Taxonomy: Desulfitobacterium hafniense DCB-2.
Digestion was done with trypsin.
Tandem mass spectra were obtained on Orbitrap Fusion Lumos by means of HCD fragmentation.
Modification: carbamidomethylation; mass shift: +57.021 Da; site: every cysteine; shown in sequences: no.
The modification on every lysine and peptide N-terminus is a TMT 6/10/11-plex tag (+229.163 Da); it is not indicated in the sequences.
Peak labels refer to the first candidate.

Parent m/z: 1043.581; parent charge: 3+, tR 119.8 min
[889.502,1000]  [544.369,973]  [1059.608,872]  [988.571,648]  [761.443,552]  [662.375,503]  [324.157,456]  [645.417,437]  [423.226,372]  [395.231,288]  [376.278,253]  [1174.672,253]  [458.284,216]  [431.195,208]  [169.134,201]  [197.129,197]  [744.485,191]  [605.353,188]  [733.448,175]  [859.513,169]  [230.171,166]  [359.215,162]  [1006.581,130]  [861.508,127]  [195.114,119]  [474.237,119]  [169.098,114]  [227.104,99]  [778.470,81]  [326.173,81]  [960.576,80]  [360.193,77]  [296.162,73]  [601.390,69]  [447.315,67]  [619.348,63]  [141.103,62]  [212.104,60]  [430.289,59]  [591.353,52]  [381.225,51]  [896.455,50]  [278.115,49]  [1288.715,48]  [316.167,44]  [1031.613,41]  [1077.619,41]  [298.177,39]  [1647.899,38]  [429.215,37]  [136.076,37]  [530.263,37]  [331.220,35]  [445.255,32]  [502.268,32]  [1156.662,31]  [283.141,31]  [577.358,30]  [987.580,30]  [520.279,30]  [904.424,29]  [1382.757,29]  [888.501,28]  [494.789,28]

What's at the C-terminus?
Lysine [K].

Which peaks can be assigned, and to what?
  376.278 y1+
  447.315 y2+
  544.369 y3+
  645.417 y4+
  744.485 y5+
  859.513 y6+
  1006.581 y7+
  1077.619 y8+
  1174.672 y9+
  1288.715 y10+
  1647.899 y13+
  359.215 b1+
  458.284 b2+
  605.353 b3+
  662.375 b4+
  761.443 b5+
  889.502 b6+
  988.571 b7+
  1059.608 b8+
  1156.662 b9+
  1382.757 b11+
  494.789 y7-H2O++
  331.220 a1+
  430.289 a2+
  577.358 a3+
  733.448 a5+
  861.508 a6+
  960.576 a7+
  1031.613 a8+
  141.103 int AP-CO
  169.098 int AP
  169.134 int VP-CO
  195.114 int PP
  197.129 int VP
  212.104 int NP
  227.104 int PE
  278.115 int YN
  283.141 int NPA
  298.177 int VTP
  316.167 int PAF
  324.157 int PPE
  326.173 int PEV
  360.193 int PVY
  423.226 int PPEV
  431.195 int PAFD
  474.237 int PVYN
  520.279 int PPEVP
  530.263 int PAFDV
  619.348 int PPEVPV
  136.076 immonium Y
  230.171 tag ion

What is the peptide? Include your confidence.
EVFGVQVAPPEVPVYNPAFDVTPAK
Conf.: very high
Other candidates: none close